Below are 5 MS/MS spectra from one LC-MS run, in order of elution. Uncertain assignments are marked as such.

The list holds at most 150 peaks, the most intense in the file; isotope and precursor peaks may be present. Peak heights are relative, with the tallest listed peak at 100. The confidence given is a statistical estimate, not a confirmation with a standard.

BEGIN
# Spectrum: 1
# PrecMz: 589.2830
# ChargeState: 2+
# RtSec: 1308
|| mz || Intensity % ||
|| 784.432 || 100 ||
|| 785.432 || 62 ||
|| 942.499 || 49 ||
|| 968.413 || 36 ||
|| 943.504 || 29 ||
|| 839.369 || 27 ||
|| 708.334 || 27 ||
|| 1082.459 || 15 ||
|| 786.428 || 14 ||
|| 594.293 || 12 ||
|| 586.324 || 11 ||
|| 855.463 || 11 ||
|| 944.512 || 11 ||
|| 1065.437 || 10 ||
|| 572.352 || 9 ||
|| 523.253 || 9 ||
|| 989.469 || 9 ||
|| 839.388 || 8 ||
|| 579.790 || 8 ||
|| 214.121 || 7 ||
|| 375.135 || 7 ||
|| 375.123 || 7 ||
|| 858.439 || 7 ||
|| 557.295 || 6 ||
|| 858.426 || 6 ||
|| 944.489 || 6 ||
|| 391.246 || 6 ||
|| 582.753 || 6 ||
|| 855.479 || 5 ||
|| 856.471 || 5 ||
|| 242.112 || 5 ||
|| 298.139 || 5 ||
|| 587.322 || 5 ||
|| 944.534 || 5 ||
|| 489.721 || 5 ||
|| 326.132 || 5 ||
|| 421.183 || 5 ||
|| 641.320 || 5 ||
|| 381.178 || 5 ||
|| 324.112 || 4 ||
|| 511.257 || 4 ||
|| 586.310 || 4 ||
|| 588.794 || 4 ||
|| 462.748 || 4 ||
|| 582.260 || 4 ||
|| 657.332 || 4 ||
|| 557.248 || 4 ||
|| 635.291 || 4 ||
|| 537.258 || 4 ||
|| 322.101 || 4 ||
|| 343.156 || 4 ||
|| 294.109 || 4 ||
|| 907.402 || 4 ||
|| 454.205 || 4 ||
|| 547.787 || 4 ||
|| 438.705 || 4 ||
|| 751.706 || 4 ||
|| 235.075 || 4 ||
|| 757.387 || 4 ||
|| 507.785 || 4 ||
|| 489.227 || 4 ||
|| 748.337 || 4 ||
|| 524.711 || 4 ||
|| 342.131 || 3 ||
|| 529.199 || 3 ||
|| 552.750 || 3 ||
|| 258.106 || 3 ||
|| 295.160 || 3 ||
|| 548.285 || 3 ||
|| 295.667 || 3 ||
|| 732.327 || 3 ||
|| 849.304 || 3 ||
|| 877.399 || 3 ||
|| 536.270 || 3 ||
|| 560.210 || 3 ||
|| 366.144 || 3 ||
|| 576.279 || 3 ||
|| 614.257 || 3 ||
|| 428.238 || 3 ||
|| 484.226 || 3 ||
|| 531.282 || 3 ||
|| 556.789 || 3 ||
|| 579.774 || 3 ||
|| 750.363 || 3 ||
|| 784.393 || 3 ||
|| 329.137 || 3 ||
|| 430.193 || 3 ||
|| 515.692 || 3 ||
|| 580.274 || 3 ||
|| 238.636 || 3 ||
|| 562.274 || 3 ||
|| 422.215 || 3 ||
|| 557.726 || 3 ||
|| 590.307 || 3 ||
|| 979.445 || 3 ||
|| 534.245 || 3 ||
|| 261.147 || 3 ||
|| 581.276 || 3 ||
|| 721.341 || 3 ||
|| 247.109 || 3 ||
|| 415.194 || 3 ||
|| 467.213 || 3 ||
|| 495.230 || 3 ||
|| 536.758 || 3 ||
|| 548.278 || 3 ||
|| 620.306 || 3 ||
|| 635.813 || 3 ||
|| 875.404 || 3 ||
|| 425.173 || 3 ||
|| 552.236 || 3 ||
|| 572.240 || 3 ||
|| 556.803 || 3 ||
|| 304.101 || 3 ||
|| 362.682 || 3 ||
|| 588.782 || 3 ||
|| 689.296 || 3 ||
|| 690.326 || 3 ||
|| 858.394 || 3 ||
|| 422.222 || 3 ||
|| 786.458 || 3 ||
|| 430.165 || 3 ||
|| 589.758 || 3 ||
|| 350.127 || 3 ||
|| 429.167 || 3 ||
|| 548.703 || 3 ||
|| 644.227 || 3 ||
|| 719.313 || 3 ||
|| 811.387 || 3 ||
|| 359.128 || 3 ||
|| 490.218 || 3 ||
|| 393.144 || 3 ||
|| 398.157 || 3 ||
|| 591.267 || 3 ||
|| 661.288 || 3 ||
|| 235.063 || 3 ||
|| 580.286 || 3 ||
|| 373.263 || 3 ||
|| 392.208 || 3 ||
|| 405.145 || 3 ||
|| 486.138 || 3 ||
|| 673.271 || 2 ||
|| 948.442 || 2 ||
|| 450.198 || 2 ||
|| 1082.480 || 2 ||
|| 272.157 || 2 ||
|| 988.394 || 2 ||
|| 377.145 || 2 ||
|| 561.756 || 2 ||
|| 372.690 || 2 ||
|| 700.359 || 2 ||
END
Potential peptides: no reliable match

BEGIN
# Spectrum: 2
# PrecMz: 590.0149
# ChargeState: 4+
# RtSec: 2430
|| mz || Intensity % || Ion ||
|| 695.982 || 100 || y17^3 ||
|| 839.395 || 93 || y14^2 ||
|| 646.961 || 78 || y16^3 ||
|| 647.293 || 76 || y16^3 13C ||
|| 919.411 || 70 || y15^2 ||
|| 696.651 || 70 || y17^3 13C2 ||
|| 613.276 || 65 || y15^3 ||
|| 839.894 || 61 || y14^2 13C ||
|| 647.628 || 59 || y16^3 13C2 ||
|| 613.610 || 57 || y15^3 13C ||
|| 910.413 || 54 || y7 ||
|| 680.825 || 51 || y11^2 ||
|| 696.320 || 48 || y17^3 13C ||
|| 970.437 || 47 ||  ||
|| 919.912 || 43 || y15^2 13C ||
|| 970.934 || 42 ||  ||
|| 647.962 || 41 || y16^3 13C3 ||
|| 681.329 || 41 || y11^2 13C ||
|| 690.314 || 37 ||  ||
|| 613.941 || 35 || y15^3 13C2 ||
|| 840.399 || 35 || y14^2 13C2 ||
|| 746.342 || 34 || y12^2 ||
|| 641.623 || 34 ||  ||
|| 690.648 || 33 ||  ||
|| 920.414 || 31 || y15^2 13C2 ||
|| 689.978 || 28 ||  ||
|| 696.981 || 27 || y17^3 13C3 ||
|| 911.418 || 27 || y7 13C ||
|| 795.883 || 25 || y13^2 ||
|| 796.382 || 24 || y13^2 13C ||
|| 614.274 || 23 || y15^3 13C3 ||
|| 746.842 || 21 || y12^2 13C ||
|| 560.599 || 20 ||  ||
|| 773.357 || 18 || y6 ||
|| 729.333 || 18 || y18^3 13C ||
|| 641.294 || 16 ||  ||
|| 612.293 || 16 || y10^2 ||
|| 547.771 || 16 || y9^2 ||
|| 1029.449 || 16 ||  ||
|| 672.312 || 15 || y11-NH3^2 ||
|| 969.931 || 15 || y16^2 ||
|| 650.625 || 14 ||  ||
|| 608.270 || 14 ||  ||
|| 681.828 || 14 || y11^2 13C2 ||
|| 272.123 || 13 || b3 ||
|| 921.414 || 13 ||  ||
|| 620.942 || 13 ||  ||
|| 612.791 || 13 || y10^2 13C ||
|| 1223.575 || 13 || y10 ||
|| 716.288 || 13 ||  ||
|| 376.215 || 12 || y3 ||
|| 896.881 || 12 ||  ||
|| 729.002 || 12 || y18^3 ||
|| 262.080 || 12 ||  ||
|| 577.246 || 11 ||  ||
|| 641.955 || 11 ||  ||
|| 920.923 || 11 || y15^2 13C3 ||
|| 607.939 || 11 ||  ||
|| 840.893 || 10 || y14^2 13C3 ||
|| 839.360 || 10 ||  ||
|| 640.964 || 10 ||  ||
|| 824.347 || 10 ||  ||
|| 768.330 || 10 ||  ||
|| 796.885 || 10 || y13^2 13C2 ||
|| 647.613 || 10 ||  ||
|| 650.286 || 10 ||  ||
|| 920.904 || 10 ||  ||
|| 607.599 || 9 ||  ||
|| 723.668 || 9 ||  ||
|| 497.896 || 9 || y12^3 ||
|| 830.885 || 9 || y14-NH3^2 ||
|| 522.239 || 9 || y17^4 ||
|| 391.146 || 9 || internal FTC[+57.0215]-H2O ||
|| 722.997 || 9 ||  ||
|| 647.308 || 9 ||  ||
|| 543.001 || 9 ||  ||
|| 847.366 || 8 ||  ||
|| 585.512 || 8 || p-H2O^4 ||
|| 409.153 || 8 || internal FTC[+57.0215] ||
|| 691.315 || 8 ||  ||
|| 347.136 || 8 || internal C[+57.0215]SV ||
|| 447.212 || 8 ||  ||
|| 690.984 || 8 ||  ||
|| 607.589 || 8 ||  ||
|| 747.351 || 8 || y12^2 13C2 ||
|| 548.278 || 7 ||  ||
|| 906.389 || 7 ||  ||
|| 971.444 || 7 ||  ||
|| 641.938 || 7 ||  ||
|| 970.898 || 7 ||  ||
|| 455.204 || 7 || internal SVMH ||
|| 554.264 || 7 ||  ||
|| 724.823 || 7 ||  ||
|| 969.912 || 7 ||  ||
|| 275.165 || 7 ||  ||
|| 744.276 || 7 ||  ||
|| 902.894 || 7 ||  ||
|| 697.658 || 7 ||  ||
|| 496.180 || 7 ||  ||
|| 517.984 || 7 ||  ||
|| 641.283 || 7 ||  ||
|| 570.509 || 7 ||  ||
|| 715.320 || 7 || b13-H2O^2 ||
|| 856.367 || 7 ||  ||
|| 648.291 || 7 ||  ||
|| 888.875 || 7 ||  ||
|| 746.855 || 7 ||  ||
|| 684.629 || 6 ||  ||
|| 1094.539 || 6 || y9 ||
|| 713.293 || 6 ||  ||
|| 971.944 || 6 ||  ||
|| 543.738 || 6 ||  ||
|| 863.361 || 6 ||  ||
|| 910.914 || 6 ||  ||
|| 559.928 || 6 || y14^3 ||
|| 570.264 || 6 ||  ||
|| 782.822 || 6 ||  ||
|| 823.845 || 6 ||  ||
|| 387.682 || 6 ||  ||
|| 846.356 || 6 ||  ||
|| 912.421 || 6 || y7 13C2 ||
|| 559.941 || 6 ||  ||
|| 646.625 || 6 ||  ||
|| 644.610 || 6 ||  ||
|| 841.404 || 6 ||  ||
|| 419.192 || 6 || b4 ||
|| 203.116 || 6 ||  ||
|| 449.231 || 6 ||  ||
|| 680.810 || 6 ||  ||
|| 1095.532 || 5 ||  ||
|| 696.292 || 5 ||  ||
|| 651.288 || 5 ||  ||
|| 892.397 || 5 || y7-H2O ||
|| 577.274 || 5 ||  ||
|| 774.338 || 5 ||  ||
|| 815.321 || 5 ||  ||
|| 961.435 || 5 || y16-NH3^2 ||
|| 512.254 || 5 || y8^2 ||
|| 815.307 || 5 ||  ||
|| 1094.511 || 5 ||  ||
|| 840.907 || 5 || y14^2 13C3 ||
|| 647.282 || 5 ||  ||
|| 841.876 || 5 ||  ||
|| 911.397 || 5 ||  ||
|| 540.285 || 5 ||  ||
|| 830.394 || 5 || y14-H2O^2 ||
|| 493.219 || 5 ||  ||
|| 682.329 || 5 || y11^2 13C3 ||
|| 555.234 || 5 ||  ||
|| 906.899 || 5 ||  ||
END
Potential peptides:
  GDVFTC[+57.0215]SVMHEALHN[-17.0265]HYTQK [likely, 70%]

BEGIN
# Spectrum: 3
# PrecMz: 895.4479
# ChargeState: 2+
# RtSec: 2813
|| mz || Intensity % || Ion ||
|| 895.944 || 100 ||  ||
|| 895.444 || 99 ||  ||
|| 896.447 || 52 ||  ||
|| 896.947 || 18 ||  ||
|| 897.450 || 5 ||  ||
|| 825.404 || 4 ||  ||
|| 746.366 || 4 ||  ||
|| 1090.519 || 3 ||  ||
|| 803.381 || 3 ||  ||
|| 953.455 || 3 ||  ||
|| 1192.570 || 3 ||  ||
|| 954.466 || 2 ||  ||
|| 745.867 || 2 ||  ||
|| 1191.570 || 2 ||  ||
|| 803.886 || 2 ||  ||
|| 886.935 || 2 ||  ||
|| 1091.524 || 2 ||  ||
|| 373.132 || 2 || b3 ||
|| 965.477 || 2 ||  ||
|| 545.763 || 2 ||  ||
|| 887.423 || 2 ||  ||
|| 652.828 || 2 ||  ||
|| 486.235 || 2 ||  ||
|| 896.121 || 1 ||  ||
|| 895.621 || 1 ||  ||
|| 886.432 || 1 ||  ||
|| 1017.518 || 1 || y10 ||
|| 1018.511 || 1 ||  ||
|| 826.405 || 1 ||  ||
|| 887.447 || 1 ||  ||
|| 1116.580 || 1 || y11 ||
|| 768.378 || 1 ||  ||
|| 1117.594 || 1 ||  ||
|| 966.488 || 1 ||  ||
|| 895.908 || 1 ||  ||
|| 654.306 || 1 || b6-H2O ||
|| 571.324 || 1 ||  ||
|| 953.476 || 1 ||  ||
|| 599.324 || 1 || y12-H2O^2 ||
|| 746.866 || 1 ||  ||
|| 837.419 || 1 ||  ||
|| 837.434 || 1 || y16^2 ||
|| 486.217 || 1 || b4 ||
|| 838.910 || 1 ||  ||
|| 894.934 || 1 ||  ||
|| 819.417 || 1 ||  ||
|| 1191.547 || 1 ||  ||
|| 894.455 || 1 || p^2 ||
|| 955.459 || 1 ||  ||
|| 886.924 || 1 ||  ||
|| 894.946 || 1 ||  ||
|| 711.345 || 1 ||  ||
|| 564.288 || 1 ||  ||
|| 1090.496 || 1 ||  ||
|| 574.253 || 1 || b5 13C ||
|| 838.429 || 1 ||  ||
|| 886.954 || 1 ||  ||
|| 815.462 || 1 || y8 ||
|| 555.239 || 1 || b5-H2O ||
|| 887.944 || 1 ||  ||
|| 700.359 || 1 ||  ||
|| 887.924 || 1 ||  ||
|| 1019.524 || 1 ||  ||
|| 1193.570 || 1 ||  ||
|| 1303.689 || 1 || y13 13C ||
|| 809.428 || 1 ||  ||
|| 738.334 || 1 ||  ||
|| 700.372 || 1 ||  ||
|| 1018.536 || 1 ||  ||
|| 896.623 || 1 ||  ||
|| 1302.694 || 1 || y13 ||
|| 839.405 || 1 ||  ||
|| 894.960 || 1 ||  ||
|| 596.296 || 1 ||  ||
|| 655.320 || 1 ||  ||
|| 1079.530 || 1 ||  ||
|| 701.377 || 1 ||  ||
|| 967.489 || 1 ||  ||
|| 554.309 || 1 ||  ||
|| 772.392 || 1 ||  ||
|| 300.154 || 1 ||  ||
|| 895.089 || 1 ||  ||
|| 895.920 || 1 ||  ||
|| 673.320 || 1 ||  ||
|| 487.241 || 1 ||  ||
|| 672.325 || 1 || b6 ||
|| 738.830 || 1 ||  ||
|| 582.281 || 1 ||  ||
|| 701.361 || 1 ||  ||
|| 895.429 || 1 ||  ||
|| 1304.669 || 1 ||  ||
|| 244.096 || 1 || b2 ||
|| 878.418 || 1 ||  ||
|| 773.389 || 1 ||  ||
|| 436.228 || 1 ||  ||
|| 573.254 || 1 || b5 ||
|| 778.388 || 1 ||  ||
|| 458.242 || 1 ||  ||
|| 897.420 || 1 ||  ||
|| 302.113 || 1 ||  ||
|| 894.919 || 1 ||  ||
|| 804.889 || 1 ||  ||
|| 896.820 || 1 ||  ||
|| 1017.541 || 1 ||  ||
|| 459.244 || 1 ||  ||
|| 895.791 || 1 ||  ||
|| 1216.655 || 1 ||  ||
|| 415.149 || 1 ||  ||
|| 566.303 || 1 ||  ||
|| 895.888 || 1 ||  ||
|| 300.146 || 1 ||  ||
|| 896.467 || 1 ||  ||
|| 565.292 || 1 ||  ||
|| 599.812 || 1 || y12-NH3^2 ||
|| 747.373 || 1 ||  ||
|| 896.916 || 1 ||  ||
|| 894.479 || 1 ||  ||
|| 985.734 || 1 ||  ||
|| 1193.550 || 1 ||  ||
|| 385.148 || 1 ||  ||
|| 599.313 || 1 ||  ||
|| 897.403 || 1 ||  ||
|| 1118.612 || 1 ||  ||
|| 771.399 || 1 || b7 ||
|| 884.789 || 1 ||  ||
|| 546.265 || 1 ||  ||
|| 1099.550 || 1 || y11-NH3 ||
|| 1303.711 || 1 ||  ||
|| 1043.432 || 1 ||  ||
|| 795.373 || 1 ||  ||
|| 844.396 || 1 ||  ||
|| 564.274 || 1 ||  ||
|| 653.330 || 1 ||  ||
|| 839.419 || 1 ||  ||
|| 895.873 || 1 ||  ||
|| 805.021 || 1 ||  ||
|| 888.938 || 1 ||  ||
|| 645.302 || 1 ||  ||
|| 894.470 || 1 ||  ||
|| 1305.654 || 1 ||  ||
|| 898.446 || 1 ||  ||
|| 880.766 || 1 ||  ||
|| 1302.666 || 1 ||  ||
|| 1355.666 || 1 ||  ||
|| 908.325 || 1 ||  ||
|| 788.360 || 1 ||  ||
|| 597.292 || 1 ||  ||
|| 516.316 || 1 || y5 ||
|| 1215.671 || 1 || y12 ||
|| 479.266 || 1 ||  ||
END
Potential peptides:
  NEEISVVSDGIEGLQAK with an M+2 precursor [very likely, 90%]
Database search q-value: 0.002

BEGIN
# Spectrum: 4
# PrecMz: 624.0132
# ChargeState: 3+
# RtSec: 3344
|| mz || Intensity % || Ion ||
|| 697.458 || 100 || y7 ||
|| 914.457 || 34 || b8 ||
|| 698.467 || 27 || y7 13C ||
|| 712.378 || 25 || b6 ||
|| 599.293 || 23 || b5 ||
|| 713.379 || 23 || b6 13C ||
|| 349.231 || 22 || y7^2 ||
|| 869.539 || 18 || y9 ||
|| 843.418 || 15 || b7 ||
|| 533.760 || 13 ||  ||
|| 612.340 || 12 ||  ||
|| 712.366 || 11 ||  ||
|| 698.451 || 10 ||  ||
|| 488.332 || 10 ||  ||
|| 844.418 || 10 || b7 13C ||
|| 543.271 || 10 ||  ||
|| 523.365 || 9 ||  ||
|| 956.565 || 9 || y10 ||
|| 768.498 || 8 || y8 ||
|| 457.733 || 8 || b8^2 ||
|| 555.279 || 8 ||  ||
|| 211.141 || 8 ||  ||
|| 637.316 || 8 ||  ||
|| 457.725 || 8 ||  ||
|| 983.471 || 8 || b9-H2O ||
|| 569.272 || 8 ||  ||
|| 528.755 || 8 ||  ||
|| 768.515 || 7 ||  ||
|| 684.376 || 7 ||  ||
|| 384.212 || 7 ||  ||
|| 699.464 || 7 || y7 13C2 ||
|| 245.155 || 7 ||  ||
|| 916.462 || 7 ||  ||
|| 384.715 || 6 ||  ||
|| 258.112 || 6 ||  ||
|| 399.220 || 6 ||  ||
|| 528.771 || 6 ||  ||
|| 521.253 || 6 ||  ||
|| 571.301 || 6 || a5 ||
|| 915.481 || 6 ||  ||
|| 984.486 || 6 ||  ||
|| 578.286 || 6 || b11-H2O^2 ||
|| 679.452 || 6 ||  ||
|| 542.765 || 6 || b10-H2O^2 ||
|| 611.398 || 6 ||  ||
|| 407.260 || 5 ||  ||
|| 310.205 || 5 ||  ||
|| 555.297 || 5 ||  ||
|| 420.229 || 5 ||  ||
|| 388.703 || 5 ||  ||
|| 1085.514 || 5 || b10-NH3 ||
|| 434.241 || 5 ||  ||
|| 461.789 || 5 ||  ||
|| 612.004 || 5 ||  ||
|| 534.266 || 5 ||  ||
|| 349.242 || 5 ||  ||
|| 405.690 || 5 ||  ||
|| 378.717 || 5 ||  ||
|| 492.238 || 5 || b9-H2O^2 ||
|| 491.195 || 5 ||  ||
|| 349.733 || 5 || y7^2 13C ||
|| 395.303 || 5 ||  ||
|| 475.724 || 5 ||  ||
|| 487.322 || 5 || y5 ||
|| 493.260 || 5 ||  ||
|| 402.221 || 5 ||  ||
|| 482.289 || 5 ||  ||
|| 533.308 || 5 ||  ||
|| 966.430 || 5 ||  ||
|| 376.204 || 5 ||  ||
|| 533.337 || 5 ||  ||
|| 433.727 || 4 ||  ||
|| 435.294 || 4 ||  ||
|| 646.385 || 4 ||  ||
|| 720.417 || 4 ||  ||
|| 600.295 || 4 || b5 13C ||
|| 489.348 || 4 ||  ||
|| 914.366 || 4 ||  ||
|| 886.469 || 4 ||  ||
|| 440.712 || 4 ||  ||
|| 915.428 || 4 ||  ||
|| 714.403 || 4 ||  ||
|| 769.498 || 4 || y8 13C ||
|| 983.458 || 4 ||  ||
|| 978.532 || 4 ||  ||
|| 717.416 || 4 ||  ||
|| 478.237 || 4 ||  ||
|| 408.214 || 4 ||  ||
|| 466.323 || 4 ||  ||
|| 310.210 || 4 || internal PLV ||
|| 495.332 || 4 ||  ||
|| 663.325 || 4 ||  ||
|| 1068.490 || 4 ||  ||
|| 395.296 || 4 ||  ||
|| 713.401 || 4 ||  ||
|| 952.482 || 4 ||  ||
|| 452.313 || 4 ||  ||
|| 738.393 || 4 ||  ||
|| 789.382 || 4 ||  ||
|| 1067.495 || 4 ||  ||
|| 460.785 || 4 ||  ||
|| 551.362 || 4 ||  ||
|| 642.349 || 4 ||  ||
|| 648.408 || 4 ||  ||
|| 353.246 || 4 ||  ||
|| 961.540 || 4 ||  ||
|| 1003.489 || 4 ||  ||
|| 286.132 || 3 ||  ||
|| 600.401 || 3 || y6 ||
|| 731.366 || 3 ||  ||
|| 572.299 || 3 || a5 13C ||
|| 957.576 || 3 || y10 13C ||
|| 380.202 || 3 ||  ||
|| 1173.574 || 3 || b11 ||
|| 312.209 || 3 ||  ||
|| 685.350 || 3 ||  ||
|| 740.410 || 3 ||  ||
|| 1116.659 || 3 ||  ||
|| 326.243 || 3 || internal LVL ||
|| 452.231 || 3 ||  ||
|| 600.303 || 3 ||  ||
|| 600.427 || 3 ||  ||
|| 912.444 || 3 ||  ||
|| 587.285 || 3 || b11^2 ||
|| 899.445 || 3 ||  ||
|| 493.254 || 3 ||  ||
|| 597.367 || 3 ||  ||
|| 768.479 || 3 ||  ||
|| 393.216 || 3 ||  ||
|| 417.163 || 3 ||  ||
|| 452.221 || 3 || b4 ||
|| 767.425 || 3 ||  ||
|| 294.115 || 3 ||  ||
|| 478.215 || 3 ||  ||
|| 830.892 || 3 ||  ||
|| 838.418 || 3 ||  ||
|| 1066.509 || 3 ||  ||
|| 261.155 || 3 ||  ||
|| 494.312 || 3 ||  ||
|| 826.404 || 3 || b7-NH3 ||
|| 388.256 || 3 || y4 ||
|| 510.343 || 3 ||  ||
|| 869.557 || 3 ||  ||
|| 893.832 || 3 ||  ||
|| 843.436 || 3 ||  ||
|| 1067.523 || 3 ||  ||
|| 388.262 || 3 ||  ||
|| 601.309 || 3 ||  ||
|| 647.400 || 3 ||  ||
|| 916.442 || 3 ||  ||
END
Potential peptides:
  SNLHFLMASTAPLVLAGK [near certain, 99%]
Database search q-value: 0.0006

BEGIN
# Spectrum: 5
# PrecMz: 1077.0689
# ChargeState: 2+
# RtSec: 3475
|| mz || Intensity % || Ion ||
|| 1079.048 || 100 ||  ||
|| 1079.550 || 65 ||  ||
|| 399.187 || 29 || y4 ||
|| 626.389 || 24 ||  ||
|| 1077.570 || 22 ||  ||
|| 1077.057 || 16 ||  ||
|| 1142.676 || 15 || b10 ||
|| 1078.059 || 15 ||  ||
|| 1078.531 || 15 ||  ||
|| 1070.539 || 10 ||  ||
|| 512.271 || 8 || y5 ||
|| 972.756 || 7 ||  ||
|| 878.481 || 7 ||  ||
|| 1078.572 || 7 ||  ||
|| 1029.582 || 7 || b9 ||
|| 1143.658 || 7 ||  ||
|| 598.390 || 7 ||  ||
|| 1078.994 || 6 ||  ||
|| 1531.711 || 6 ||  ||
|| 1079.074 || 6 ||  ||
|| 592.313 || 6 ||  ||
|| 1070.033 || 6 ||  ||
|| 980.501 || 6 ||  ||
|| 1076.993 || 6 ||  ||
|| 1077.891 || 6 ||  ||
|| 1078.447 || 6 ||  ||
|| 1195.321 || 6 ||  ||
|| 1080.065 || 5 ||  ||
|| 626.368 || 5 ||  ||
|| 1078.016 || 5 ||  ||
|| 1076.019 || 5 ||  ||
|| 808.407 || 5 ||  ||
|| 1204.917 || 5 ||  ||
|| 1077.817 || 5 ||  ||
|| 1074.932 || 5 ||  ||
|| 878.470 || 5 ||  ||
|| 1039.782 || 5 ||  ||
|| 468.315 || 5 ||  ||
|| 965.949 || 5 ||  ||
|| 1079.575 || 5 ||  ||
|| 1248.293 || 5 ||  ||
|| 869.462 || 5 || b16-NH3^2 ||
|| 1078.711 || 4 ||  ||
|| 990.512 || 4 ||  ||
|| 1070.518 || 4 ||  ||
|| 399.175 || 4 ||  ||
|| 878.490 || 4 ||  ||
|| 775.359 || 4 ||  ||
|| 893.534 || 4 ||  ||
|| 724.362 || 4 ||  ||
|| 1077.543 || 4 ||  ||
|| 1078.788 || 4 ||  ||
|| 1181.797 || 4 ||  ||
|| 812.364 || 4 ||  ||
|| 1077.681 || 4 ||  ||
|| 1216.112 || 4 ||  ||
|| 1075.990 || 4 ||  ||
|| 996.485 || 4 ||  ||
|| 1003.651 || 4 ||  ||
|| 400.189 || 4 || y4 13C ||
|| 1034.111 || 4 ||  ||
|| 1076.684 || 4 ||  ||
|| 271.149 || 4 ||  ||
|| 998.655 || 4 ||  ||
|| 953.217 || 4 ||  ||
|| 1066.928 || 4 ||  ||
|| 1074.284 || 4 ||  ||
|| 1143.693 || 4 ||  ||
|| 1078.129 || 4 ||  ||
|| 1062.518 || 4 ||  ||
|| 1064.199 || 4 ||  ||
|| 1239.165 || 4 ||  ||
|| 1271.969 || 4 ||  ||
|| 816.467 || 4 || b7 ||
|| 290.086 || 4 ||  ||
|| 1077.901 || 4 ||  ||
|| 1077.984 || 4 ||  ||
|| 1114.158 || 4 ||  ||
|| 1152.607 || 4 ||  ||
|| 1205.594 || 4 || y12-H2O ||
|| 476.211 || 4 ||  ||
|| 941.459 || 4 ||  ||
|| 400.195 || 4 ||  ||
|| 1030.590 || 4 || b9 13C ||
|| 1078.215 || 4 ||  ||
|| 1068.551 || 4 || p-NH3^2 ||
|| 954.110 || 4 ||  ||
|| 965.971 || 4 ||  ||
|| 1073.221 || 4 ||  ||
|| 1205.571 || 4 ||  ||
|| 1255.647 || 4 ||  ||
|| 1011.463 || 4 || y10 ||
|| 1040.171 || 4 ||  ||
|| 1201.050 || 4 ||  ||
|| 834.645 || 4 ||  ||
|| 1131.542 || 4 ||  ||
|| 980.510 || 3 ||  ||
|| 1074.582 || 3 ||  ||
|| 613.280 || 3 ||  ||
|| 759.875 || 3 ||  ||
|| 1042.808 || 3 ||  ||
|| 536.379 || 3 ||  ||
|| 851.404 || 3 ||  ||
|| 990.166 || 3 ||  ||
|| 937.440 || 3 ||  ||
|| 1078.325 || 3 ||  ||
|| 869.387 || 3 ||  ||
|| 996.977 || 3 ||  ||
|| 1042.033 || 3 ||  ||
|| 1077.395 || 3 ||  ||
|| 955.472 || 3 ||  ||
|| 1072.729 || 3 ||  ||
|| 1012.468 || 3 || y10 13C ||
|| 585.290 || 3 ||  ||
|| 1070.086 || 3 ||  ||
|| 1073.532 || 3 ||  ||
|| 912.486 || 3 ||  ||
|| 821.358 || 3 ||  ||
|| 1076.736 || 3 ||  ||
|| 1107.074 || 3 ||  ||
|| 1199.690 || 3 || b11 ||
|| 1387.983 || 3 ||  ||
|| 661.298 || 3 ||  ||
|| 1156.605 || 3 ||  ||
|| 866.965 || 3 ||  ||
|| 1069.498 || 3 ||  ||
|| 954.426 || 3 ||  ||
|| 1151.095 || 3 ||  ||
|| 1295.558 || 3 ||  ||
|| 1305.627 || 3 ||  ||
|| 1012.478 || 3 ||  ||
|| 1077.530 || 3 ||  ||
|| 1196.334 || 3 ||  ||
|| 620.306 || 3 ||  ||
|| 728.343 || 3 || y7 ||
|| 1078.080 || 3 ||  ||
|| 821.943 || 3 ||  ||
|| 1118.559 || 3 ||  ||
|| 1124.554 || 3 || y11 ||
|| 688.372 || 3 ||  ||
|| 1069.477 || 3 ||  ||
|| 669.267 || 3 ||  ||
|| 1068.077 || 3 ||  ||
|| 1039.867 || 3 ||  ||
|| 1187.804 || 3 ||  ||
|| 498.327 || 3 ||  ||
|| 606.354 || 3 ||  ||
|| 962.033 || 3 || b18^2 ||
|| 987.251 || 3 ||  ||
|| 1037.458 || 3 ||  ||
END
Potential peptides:
  RFTANIINVIGPETDIPAPD [toss-up, 60%]

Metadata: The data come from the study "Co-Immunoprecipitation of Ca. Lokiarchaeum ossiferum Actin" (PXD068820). Organism of origin: Candidatus Lokiarchaeum ossiferum. Experimental condition: material: formaldehyde-crosslinked cell lysate; treatment: anti-Lokiactin antibody pull-down; extract: immunoprecipitation, on-bead digest. For digestion, trypsin was used. Which instrument? timsTOF HT.